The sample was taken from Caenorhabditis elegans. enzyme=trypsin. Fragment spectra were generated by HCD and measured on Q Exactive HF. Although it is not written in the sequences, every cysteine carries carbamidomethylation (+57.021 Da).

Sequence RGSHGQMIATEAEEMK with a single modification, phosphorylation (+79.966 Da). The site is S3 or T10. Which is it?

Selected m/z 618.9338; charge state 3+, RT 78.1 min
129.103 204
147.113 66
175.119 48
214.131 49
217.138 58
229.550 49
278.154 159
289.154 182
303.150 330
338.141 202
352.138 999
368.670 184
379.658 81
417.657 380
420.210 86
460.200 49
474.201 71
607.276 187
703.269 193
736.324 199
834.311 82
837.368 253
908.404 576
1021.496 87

Assigned site S3: RGS[Phospho]HGQMIATEAEEMK. On the basis of b6++ at 352.138, b7++ at 417.657 and y8+ at 908.404, the site that fits is S3, not T10.

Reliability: 99%
Peak annotations:
* 352.138 = b6++
* 908.404 = y8+
* 417.657 = b7++
* 303.150 = b6-H3PO4++
* 837.368 = y7+
* 129.103 = y1-H2O+
* 736.324 = y6+
* 703.269 = b6+
* 607.276 = y5+
* 368.670 = b7-H3PO4++
* 278.154 = y2+
* 1021.496 = y9+
* 420.210 = b4-H3PO4+
* 834.311 = b7+
* 474.201 = b8++
* 147.113 = y1+
* 214.131 = b2+